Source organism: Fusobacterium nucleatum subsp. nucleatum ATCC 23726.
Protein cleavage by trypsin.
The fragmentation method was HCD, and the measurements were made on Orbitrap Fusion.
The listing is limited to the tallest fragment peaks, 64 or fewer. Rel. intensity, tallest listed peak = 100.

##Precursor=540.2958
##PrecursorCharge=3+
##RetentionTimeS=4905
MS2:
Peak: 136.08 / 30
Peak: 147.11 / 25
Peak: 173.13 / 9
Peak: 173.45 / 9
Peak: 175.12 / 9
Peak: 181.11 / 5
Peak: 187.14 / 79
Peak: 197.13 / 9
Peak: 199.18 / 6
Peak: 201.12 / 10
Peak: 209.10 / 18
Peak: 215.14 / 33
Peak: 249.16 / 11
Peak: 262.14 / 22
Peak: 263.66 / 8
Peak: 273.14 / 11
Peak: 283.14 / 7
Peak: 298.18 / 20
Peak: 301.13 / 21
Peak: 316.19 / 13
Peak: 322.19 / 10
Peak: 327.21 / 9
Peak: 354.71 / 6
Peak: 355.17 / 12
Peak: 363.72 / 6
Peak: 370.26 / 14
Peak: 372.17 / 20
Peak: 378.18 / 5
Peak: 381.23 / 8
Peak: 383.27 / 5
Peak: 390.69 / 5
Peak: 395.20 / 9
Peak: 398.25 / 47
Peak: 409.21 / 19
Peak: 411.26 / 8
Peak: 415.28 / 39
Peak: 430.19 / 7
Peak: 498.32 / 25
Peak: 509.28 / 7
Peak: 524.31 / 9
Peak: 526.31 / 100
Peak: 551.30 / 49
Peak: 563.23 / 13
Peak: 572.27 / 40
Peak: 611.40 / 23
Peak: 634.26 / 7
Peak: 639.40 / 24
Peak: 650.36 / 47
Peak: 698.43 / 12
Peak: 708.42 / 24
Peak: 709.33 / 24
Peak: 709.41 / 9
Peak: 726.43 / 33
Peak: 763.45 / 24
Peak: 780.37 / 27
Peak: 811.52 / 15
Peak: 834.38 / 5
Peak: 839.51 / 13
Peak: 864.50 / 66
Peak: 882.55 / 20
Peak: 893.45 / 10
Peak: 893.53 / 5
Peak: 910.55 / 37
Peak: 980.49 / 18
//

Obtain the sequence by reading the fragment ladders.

Precursor m/z 540.2958 at 3+ works out to 1617.866 Da neutral mass.

y ladder, read from the C-terminal end, beginning with water plus a proton (19.018):
y1 147.11: +128.09 = K
y2 262.14: +115.03 = D
y3 409.21: +147.07 = F
y4 572.27: +163.06 = Y
y5 709.33: +137.06 = H
y6 780.37: +71.04 = A
y7 893.45: +113.08 = L/I
y8 980.49: +87.04 = S
How far from the last y ion to MH+? 638.38 = residues left unassigned

We read the b series from the N-terminus, starting from a proton (1.007):
b? 327.21: +326.20 = residues left unassigned
b? 398.25: +71.04 = A
b? 526.31: +128.06 = Q
b? 639.40: +113.09 = L/I
b? 726.43: +87.03 = S
b? 839.51: +113.08 = L/I
b? 910.55: +71.04 = A

Combined: [gap 326.20]AQLSLAHYFDK. These steps give only the mass of each gap. L = Leu or Ile.

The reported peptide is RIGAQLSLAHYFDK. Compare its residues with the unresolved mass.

326.20 Da is RIG, whose residues add up to 326.207.
Peptide mass: 1617.863 Da (calculated).

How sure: 99%
Matched peaks:
136.08,immonium Y
147.11,y1
173.13,internal LS-CO
181.11,internal AH-CO
201.12,internal LS
209.10,internal AH
262.14,y2
263.66,b5²⁺
273.14,internal HY-CO
301.13,internal HY
322.19,internal LAH
327.21,b3
354.71,b7-H2O²⁺
355.17,y5²⁺
363.72,b7²⁺
370.26,a4
372.17,internal AHY
381.23,b4-NH3
390.69,y6²⁺
398.25,b4
409.21,y3
498.32,a5
509.28,b5-NH3
524.31,b10²⁺
526.31,b5
563.23,internal HYFD
572.27,y4
611.40,a6
639.40,b6
698.43,a7
708.42,b7-H2O
709.33,y5
726.43,b7
780.37,y6
811.52,a8
839.51,b8
882.55,a9
893.45,y7
893.53,b9-NH3
910.55,b9
980.49,y8
Further peaks fit a co-eluting peptide: TLTLVGVGYR (2+, m/z 539.82): y1 175.12, b2 215.14, b3 316.19, y3 395.20, y5 551.30, y6 650.36, y7 763.45, y8 864.50